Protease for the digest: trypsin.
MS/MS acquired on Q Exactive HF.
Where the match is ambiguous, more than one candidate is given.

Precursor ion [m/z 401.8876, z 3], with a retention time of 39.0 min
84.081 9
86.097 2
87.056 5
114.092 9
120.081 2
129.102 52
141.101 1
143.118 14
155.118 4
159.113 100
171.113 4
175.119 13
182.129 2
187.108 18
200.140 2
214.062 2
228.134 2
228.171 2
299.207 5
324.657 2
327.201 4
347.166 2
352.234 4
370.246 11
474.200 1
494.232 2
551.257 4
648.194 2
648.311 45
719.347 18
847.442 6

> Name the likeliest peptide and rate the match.
SVAVKAPGFGDR
Estimated confidence: confident, 99%

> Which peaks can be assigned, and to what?
y1 +R = 175.119; y3 +GD = 347.166; y4 +F = 494.232; y5 +G = 551.257; y6 +P = 648.311; y6²⁺ = 324.657; y7 +A = 719.347; y8 +K = 847.442; b2 +SV = 187.108; b7²⁺ = 327.201; a2 = 159.113; int VA-CO = 143.118; int VA = 171.113; int KA = 200.140; int VK = 228.171; int AVK = 299.207; int AVKA = 370.246; int PGFGD = 474.200; immonium K-NH3 = 84.081; immonium F = 120.081

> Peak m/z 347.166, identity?
The ion at m/z 347.166 is y3, corresponding to the last 3 residues (GDR), charge 1+.

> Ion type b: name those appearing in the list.
b2 and b7.

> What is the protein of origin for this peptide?
Chaperonin GroEL (groL1, A0A4Y3QIR6, Microbacterium testaceum), residues 271 to 282 (not unique: other genes encoding it, 4).

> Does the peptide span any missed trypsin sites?
The peptide has 1, after K5.